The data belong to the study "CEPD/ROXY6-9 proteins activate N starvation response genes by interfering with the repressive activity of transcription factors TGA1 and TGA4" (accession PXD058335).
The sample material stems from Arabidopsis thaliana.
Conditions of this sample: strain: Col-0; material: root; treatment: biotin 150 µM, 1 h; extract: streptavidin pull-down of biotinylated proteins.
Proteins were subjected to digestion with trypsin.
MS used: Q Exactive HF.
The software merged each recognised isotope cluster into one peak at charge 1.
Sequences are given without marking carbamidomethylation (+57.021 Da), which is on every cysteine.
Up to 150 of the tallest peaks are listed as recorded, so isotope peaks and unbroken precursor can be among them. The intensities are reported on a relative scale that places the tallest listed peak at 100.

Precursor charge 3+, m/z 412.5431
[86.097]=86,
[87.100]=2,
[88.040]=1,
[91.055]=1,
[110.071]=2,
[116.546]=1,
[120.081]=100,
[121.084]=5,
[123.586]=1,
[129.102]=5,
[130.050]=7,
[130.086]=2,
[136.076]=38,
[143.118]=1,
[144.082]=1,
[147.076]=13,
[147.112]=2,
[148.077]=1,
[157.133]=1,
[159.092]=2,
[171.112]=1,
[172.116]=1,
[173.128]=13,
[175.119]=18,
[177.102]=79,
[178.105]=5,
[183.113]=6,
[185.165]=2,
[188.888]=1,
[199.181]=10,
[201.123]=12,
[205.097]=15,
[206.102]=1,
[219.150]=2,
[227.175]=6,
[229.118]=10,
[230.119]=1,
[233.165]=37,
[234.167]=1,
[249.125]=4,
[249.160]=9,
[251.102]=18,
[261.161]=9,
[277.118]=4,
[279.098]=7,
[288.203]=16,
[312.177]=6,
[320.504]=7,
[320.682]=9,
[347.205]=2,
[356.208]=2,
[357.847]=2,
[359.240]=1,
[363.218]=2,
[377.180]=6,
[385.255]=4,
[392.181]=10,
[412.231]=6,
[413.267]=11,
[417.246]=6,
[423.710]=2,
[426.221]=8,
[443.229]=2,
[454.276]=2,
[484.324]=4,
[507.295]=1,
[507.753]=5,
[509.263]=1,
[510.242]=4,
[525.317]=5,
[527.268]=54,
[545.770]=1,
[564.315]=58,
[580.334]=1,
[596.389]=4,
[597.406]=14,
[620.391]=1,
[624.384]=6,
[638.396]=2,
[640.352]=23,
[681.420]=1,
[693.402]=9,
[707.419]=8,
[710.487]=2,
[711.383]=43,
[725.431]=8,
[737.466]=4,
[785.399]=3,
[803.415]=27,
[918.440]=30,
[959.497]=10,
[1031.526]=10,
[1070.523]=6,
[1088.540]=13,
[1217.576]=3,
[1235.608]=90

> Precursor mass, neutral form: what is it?
1234.607 Da, from (m/z − 1.00728) × 3.

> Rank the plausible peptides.
GFLDYITNHR (prob. 0.99)

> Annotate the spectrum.
imm L/I at 86.097 | imm L/I iso1 at 87.100 | imm D at 88.040 | imm H at 110.071 | imm F at 120.081 | imm F iso1 at 121.084 | imm Y at 136.076 | y2-NH3++ at 148.077 | y1 at 175.119 | a2 at 177.102 | a2 iso1 at 178.105 | internal-LD-CO at 201.123 | b2 at 205.097 | b2 iso1 at 206.102 | internal-LD at 229.118 | internal-LD iso1 at 230.119 | internal-FL-CO at 233.165 | internal-FL-CO iso1 at 234.167 | internal-DY-CO at 251.102 | internal-FL at 261.161 | internal-DY at 279.098 | y2 at 312.177 | y5++ at 320.682 | internal-LDY at 392.181 | y3 at 426.221 | y8-NH3++ at 507.753 | y4-NH3 at 510.242 | y4 at 527.268 | y5 at 640.352 | y6-H2O at 785.399 | y6 at 803.415 | y7 at 918.440 | y8 at 1031.526 | prec at 1235.608

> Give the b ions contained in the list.
b2.

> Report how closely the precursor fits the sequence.
Theoretical m/z 412.5438; mass error -1.6 ppm.

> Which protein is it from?
Probable transcription factor At5g28040 (At5g28040, F4K5T4), residues 140 to 149 (other genes whose proteins hold it: 3).

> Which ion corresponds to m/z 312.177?
m/z 312.177 is y2: the last 2 residues (HR), charge 1+.